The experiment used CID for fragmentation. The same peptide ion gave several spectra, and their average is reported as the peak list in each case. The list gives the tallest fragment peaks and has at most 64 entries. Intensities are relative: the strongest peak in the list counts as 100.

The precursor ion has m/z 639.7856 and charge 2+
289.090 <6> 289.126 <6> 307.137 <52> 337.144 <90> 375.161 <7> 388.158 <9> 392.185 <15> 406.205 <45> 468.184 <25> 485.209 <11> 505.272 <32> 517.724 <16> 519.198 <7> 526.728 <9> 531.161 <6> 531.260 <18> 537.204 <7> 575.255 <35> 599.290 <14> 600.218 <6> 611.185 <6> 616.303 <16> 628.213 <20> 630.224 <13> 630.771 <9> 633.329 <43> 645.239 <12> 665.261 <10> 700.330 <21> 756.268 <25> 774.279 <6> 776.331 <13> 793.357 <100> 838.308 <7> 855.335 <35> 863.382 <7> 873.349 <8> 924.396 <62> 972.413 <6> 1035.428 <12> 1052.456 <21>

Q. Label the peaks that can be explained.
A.
| m/z | ion |
|---|---|
| 307.137 | y2 |
| 406.205 | y3 |
| 505.272 | y4 |
| 633.329 | y5 |
| 793.357 | y6 |
| 924.396 | y7 |
| 1052.456 | y8 |
| 526.728 | y8^2+ |
| 575.255 | y9^2+ |
| 774.279 | b6 |
| 873.349 | b7 |
| 972.413 | b8 |
| 289.126 | y2-H2O |
| 616.303 | y5-NH3 |
| 776.331 | y6-NH3 |
| 1035.428 | y8-NH3 |
| 337.144 | b3-H2O |
| 468.184 | b4-H2O |
| 628.213 | b5-H2O |
| 756.268 | b6-H2O |
| 855.335 | b7-H2O |
| 630.771 | precursor-H2O^2+ |
| 289.090 | int. C(+57.02)Q |
| 388.158 | int. C(+57.02)QV |
| 519.198 | int. MC(+57.02)QV |
| 645.239 | int. PQMC(+57.02)Q |

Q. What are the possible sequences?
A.
* EPQMC(+57.02)QVVC(+57.02)K [very high]

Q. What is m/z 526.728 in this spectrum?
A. The peak at m/z 526.728 is assigned to y8^2+, which represents the last 8 residues (QMCQVVCK), charge 2+.